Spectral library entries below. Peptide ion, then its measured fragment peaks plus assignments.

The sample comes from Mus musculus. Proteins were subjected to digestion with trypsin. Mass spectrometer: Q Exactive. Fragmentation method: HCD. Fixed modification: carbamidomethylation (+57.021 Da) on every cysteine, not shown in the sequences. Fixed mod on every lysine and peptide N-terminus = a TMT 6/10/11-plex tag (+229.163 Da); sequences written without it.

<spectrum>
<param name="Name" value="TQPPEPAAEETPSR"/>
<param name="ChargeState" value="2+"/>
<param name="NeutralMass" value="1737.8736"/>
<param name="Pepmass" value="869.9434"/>
<mass>114.781 114.810 114.868 136.679 136.718 136.756 138.055 165.032 165.039 165.443 165.451 175.119 178.053 203.857 204.143 204.213 204.283 210.025 230.170 236.786 257.891 258.285 258.383 258.483 258.497 303.223 331.218 336.624 336.768 336.915 337.377 337.524 337.672 342.177 415.250 431.282 441.266 458.289 458.520 459.277 459.488 459.725 460.192 460.253 566.851 589.293 640.808 660.151 660.552 661.360 661.767 663.038 782.422 957.462 1030.323 1031.103 1031.886 1031.993 1033.570 1034.368 1183.558 1280.611 1581.741 1583.758</mass>
<height>13 14 14 12 18 13 26 12 12 12 15 33 27 12 12 17 15 45 74 15 13 12 14 15 14 20 86 13 18 13 14 15 21 24 19 32 26 15 15 91 16 17 12 30 16 16 16 17 15 16 18 12 20 58 13 15 13 13 19 22 36 100 15 14</height>
<assignment>"" "" "" "" "" "" "" "" "" "" "" "y1" "" "" "" "" "" "" "whole tag" "" "" "" "" "" "" "a1" "b1" "" "" "" "" "" "" "y3-NH3" "" "a2" "b2-H2O" "" "" "b2" "" "" "" "y4" "" "y5" "y12^2+" "" "" "" "" "" "b5" "y9" "" "" "" "" "" "" "y11" "y12" "" ""</assignment>
</spectrum>
P(correct): 0.99

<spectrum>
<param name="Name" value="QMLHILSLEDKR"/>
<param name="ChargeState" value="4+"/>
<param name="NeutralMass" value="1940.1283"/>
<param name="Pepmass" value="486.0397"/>
<mass>102.055 104.053 110.071 112.087 116.071 120.081 136.076 157.097 158.092 173.128 175.119 176.160 191.081 199.107 199.180 201.123 223.155 227.102 227.175 230.170 245.132 248.180 251.150 266.692 288.202 296.197 315.692 324.205 330.233 343.254 344.213 346.223 348.215 356.212 358.228 370.209 375.250 376.275 378.259 393.225 415.250 426.751 443.746 461.274 488.784 489.268 489.359 532.378 545.326 574.358 578.313 581.286 590.407 601.868 602.352 630.377 670.398 670.899 682.331 711.420 716.460 739.411 932.519 1046.606</mass>
<height>2 7 100 3 2 11 10 5 3 4 15 2 2 2 4 4 8 2 2 24 3 9 4 52 2 2 2 3 3 2 2 2 2 10 25 17 4 15 2 2 7 2 2 4 10 32 7 3 23 7 7 3 3 12 37 2 2 2 2 2 3 6 3 2</height>
<assignment>"imm E" "imm M" "imm H" "imm R-NH3" "" "" "" "" "y1-NH3" "internal-LS-CO" "y1" "" "" "" "internal-IL-CO" "internal-LS" "internal-LH-CO" "" "internal-IL" "whole tag" "internal-ML" "" "internal-LH" "y2^2+" "" "" "y3-NH3^2+" "y3^2+" "a1" "" "" "" "" "" "b1" "b4^2+" "" "" "" "" "" "b5^2+" "" "a2" "y6^2+" "b2" "" "y2" "y7^2+" "a3" "" "" "" "y8^2+" "b3" "y3-NH3" "y9^2+" "y9^2+ isotope" "" "a4" "" "b4" "" ""</assignment>
</spectrum>
P(correct): 0.99

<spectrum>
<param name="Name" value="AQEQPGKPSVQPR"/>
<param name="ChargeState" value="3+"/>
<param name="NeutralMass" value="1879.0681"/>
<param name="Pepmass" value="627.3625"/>
<mass>101.071 102.055 110.072 112.087 115.087 158.092 164.946 173.149 175.119 203.610 203.888 204.100 204.169 210.025 230.170 248.181 255.145 257.746 258.048 258.350 272.171 273.212 301.206 336.595 337.497 376.276 429.265 458.047 459.214 459.479 512.340 530.313 558.307 563.321 573.813 585.355 595.316 597.859 599.351 658.372 659.778 660.168 661.012 661.406 683.382 686.366 691.397 726.933 790.442 804.959 857.470 861.481 861.976 1030.581 1031.348 1033.001 1033.777 1194.711 1565.823 1831.240 1833.022 1835.106 1836.909 1838.777</mass>
<height>19 8 15 13 10 15 8 9 40 8 7 8 8 8 100 14 30 9 8 10 31 21 26 9 9 11 25 9 10 9 9 9 35 21 8 19 14 31 38 10 9 8 9 10 52 27 8 12 11 9 9 7 38 12 11 11 11 23 8 9 13 8 12 11</height>
<assignment>"imm Q" "imm E" "" "imm R-NH3" "" "y1-NH3" "" "" "y1" "" "" "" "" "" "whole tag" "" "y2-NH3" "" "" "" "y2" "a1" "b1" "" "" "" "b2" "" "" "" "internal-PGK" "a3" "b3" "" "" "" "" "y9^2+" "b7^2+" "a4" "" "" "" "" "y6" "b4" "b9^2+" "" "y12^2+" "b11^2+" "" "" "" "" "" "" "" "y9" "" "" "" "" "" ""</assignment>
</spectrum>
P(correct): 0.99